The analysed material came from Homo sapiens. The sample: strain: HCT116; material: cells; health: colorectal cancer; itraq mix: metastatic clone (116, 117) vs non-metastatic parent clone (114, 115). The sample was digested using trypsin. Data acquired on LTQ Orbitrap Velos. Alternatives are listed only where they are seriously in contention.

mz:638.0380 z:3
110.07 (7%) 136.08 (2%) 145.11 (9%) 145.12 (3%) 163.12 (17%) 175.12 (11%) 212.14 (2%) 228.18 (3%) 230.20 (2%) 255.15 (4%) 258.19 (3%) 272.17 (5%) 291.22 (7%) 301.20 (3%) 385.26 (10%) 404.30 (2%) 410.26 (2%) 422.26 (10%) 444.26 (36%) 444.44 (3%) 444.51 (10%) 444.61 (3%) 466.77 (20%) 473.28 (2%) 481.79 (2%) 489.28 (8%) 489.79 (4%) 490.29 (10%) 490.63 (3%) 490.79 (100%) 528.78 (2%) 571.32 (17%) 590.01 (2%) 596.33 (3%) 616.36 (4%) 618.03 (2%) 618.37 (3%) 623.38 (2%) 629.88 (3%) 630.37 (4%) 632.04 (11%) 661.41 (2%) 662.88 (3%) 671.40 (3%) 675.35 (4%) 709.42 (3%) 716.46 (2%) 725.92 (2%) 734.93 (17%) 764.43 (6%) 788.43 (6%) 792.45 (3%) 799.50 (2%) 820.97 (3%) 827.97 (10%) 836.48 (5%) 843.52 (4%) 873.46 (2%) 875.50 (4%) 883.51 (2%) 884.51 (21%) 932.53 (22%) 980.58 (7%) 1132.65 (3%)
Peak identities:
* 175.12 = y1+ +R
* 272.17 = y2+ +P
* 385.26 = y3+ +L
* 571.32 = y5+ +GE
* 843.52 = y6+ +K(itraq4)
* 422.26 = y6++
* 980.58 = y7+ +H
* 490.79 = y7++
* 734.93 = y10++ +K(itraq4)TD
* 490.29 = y10+++
* 792.45 = y11++ +D
* 827.97 = y12++ +A
* 258.19 = b1+ +(itraq4)-L
* 444.26 = b3+ +AD
* 716.46 = b4+ +K(itraq4)
* 932.53 = b6+ +TD
* 466.77 = b6++
* 671.40 = b8++ +HK(itraq4)
* 764.43 = b10++ +GE
* 820.97 = b11++ +L
* 255.15 = y2-NH3+
* 481.79 = y7-H2O++
* 725.92 = y10-H2O++
* 799.50 = b5-H2O+
* 662.88 = b8-NH3++
* 230.20 = a1+
* 632.04 = parent-H2O+++
* 410.26 = int. HK(itraq4)
* 489.28 = int. DK(itraq4)T
* 596.33 = int. HK(itraq4)GE
* 110.07 = Imm-H
Rank 1: (itraq4)-LADK(itraq4)TDHK(itraq4)GELPR
Probability correct: 99%
Molecular formula: C75[13C]9H142N23[15N]3O24
Matched intensity: 70%
Cleavages seen: 10 of 12
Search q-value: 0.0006
Source protein: RWD domain-containing protein 4 (RWDD4, Q6NW29)
Residues: 156-168
Measured neutral mass: 1911.092 Da
Order taken from the database: T5-D6, G9-E10